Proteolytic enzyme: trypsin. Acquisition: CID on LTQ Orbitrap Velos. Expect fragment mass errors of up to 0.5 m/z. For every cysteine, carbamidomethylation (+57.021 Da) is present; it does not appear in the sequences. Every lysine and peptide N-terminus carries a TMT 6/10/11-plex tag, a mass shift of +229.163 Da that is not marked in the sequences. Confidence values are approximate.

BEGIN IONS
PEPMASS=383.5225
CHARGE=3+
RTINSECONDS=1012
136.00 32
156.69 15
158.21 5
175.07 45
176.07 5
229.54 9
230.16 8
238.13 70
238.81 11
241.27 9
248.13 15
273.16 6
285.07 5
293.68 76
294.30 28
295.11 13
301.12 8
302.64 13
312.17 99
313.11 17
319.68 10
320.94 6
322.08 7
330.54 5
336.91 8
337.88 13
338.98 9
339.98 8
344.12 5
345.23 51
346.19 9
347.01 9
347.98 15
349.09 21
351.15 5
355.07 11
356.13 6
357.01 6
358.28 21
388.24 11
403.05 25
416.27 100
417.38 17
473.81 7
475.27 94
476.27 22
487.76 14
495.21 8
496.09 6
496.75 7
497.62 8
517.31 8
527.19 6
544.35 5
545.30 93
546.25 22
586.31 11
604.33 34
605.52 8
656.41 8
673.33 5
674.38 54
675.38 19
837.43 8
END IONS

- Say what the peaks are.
  y1 +R at 175.07, y2 +H at 312.17, y2^2 at 156.69, y3 +Y at 475.27, y3^2 at 238.13, y4 +E at 604.33, y4^2 at 302.64, y6^2 +AE at 403.05, b1 +D at 345.23, b2 +A at 416.27, b3 +E at 545.30, b4 +E at 674.38, b4^2 at 337.88, b5 +Y at 837.43, b6^2 +H at 487.76, y1-17 at 158.21, y4-18 at 586.31, y5-18^2 at 358.28, b4-18 at 656.41, a2 at 388.24, a3 at 517.31, immonium Y at 136.00, b2 iso1 at 417.38, y3 iso1 at 476.27, b3 iso1 at 546.25, y4 iso1 at 605.52, b4 iso1 at 675.38

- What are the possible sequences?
  DAEEYHR
Match probability: 99%

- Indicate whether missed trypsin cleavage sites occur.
  No site was missed.

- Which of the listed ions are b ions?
  b1, b2, b3, b4, b5 and b6.